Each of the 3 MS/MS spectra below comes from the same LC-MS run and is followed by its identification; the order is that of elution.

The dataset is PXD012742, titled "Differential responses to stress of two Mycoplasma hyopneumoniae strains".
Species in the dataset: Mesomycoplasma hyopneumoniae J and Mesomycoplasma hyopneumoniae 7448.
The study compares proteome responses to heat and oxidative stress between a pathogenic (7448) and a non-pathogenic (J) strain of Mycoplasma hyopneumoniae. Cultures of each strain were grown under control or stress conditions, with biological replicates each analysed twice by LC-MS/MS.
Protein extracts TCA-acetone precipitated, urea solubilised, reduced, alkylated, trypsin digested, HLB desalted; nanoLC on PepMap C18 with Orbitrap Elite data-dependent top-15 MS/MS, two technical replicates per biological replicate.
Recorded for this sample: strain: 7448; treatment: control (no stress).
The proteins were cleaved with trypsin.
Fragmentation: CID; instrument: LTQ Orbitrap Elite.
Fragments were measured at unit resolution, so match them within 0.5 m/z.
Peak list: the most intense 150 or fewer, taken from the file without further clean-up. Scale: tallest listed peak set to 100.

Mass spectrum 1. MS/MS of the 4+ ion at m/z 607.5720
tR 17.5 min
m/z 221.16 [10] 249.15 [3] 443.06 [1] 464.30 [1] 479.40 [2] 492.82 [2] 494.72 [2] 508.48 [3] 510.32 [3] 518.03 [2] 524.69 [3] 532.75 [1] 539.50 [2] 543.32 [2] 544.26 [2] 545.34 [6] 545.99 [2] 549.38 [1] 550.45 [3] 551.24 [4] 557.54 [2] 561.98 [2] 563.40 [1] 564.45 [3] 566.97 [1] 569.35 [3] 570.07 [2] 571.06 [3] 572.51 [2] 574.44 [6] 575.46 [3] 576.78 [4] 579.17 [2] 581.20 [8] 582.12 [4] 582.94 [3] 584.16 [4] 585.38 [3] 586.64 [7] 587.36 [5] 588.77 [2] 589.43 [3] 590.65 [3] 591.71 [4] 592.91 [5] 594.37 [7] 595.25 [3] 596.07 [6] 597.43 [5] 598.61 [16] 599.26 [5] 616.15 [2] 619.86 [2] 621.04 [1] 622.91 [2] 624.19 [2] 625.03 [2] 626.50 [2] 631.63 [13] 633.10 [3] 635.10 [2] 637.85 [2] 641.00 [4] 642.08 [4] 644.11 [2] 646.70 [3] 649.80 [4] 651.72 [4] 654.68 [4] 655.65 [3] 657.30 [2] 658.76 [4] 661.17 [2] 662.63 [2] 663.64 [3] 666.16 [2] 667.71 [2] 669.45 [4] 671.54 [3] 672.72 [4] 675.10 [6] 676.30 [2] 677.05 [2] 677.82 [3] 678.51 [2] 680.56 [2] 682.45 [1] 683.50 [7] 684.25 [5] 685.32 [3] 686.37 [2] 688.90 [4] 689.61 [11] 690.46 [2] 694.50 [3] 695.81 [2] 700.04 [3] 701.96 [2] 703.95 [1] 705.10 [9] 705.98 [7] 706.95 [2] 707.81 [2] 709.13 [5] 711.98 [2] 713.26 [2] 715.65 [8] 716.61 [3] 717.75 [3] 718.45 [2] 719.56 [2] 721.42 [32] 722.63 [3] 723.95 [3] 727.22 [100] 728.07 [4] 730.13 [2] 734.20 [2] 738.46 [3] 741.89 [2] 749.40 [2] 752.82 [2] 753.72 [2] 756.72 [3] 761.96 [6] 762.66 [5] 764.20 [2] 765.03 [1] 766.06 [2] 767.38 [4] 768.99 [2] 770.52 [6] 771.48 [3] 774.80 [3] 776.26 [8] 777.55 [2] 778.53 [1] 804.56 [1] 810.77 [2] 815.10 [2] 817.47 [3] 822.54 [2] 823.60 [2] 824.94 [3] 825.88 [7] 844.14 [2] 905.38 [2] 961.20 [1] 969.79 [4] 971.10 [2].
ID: TFIKDGDQNM[+15.9949]TIYKPDKVLGK (99%)
Modifications: oxidation on M10
Cleavages seen: 4 of 20
Protein match: 46 kDa surface antigen (p46, P0C0J8)
Precursor neutral mass: 2426.259 Da
Peaks accounted for:
mz,ion
727.22,y19^3
721.42,y19-18^3 or y19-17^3
631.63,y11^2
689.61,y18^3
221.16,a2
705.10,y12^2
249.15,b2

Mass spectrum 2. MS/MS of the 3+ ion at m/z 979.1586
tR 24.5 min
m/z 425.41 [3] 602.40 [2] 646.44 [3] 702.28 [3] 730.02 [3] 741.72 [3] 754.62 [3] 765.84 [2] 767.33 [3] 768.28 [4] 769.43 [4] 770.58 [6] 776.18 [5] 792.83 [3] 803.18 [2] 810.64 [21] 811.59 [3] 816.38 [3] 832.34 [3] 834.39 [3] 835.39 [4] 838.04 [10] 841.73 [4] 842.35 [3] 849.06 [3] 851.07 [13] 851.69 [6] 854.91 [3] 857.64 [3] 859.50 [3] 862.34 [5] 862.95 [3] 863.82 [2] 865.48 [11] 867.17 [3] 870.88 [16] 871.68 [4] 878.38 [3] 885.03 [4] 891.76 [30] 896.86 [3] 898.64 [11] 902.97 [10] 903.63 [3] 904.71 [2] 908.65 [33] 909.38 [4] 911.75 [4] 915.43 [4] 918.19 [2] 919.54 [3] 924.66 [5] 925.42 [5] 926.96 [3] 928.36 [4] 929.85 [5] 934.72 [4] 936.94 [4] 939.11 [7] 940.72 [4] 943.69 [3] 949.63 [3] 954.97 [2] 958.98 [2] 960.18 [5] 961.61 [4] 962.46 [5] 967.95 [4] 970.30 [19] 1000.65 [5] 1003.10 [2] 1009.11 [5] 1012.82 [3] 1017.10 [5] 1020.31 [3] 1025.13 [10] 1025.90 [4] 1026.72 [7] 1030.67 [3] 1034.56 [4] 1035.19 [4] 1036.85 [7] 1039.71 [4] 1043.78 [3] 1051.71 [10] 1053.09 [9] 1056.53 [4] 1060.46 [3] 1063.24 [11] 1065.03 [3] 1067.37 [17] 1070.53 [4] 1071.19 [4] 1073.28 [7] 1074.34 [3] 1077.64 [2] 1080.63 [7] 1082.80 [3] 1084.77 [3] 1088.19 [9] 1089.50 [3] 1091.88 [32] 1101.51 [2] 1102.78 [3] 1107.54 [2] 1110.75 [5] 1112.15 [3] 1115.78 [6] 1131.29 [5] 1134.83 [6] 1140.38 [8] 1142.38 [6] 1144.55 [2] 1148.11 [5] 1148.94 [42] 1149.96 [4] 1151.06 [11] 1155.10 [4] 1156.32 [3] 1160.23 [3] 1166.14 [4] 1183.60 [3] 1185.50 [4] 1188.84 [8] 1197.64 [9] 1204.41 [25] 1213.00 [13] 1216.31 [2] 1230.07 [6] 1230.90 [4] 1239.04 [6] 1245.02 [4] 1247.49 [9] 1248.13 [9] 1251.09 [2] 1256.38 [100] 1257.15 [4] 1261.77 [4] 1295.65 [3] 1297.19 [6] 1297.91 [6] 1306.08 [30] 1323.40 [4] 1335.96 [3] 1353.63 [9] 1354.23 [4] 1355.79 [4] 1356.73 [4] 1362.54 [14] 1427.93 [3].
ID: VILVSQNGGESQNQEYQETEKNLVTK (90%)
Modifications: none
Cleavages seen: 9 of 25
Protein match: Large ribosomal subunit protein uL22 (rplV, Q4A8H6)
Precursor neutral mass: 2934.454 Da
Peaks accounted for:
mz,ion
1256.38,y22^2
1148.94,y20^2
908.65,y24^3
1091.88,y19^2
1306.08,y23^2
970.30,y16^2
870.88,y23^3
1362.54,y24^2
1213.00,y21^2
1063.24,y18^2
838.04,y22^3
1353.63,y24-17^2 or y24-18^2
1053.09,b19^2
425.41,b4

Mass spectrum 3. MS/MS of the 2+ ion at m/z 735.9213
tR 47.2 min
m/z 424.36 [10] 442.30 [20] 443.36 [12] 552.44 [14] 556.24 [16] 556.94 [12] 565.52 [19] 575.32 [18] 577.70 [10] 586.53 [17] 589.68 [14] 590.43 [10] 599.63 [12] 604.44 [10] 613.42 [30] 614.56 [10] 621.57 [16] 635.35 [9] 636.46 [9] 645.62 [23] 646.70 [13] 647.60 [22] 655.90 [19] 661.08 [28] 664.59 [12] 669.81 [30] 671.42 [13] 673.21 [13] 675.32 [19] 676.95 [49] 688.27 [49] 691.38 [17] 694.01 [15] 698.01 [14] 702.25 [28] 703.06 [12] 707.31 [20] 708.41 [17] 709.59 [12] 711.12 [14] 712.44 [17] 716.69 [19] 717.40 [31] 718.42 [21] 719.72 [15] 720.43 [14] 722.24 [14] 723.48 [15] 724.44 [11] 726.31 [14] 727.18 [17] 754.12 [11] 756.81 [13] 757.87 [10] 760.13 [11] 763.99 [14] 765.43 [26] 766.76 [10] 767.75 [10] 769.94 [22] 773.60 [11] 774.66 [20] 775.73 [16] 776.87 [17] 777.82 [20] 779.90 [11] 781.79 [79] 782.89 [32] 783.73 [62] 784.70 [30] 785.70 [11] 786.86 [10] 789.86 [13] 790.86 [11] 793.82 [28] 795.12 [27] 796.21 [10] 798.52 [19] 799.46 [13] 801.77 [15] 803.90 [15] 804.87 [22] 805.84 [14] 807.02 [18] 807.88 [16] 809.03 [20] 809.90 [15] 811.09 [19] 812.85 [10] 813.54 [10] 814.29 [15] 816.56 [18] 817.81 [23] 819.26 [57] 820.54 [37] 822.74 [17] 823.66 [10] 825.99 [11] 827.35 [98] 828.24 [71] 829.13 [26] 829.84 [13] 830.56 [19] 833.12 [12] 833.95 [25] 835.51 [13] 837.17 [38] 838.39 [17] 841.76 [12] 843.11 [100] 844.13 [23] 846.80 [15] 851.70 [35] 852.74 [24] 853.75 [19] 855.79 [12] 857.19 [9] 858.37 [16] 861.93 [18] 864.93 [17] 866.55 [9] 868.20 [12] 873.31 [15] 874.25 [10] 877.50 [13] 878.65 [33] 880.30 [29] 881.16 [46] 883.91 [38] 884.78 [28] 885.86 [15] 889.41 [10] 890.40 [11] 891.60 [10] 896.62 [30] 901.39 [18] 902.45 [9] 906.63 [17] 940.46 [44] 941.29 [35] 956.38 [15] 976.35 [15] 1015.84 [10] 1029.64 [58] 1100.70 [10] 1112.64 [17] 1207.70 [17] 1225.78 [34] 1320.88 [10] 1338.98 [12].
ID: EKIAPMLLTDIIN (99%)
Modifications: none
Cleavages seen: 6 of 12
Protein match: Helicase/UvrB N-terminal domain-containing protein (MHP7448_0317, Q4A850)
Precursor neutral mass: 1469.828 Da
Peaks accounted for:
mz,ion
1029.64,y9
688.27,y6
1225.78,b11
613.42,b11^2
896.62,b8
442.30,b4
575.32,y5
1112.64,b10
727.18,parent-18^2
671.42,y6-17 or y12^2
1100.70,y10
1320.88,b12-18
424.36,b4-18